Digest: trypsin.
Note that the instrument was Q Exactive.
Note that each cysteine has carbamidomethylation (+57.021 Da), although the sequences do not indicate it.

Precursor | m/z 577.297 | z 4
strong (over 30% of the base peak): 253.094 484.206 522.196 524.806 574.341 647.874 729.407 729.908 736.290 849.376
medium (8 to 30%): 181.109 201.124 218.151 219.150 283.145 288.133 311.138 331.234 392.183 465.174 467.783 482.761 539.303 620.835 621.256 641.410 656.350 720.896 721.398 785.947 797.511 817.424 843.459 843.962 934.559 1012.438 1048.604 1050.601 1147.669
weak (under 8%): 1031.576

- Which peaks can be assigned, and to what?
  218.151 (y2), 331.234 (y3), 934.559 (y9), 467.783 (y9(2+)), 1048.604 (y10), 524.806 (y10(2+)), 1147.669 (y11), 574.341 (y11(2+)), 647.874 (y12(2+)), 729.407 (y13(2+)), 785.947 (y14(2+)), 843.459 (y15(2+)), 253.094 (b2), 465.174 (b4), 522.196 (b5), 311.138 (b6(2+)), 736.290 (b7), 849.376 (b8), 1012.438 (b9), 201.124 (y2-17), 1031.576 (y10-17), 720.896 (y13-17(2+)), 392.183 (int. DLY), 484.206 (int. PDGVD), 721.398 (y13-17(2+) isotope), 729.908 (y13(2+) isotope), 843.962 (y15(2+) isotope)

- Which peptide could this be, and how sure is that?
  HDPDGVDLYFVNHRPGGVLAK (99%)

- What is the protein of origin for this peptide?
  VWFA domain-containing protein (FUG_LOCUS580742, A0A2H3HRR0, Gibberella zeae), residues 58 to 78.

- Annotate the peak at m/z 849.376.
  m/z 849.376: b8, the first 8 residues (HDPDGVDL), charge 1+.

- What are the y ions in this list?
  y2, y3, y9, y10, y11, y12, y13, y14 and y15.